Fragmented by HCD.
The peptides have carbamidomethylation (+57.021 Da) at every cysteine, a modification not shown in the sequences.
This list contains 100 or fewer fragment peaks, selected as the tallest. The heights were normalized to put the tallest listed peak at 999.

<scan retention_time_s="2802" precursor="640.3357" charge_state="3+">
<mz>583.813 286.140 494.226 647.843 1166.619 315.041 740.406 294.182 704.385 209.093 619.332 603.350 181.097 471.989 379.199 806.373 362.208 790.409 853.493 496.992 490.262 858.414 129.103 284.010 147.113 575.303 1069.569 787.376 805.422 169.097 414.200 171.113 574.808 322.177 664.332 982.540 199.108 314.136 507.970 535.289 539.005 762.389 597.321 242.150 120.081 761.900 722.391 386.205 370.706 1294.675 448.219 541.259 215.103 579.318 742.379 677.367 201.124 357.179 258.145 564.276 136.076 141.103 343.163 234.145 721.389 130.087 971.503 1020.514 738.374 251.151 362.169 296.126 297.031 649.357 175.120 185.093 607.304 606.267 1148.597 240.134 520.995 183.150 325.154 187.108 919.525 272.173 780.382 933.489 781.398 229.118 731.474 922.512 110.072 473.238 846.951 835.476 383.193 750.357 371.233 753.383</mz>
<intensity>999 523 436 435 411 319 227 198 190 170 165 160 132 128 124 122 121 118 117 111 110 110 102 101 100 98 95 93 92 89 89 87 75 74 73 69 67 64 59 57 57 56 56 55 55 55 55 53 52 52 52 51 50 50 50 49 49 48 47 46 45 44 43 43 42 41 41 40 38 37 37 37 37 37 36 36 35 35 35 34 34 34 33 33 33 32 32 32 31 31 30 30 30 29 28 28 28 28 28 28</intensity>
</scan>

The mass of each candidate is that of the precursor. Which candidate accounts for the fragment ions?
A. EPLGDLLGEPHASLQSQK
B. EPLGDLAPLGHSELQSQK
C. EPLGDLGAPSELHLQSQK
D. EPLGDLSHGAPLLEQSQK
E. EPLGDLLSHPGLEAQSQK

It is C, EPLGDLGAPSELHLQSQK.

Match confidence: 0.99
Assigned peaks: y(1) = 147.113; y(3) = 362.208; y(4) = 490.262; y(5) = 603.350; y(6) = 740.406; y(6) 2+ = 370.706; y(7) = 853.493; y(8) = 982.540; y(9) = 1069.569; y(9) 2+ = 535.289; y(10) = 1166.619; y(10) 2+ = 583.813; y(11) 2+ = 619.332; y(12) = 1294.675; y(12) 2+ = 647.843; y(13) 2+ = 704.385; y(14) 2+ = 761.900; y(15) 2+ = 790.409; y(16) 2+ = 846.951; y(17) 3+ = 597.321; b(8) = 753.383; y(1)-H2O = 129.103; y(1)-NH3 = 130.087; y(2)-NH3 = 258.145; y(4)-NH3 = 473.238; y(6)-H2O = 722.391; y(7)-H2O = 835.476; y(10)-H2O = 1148.597; y(10)-H2O 2+ = 574.808; y(10)-NH3 2+ = 575.303; y(15)-H2O 2+ = 781.398; b(2)-H2O = 209.093; b(3)-H2O = 322.177; b(4)-H2O = 379.199; b(5)-H2O = 494.226; b(6)-H2O = 607.304; b(7)-H2O = 664.332; a(2) = 199.108; internal-AP-CO = 141.103; internal-AP = 169.097; internal-LG = 171.113; internal-PS = 185.093; internal-DL-CO = 201.124; internal-DL = 229.118; internal-LQ = 242.150; internal-LH = 251.151; internal-LGD = 286.140; internal-PSE-H2O = 296.126; internal-PSE = 314.136; internal-GDLG = 343.163; internal-DLGA = 357.179; internal-PLGD = 383.193; internal-PSELH = 564.276; internal-PSELHL = 677.367; imm(H) = 110.072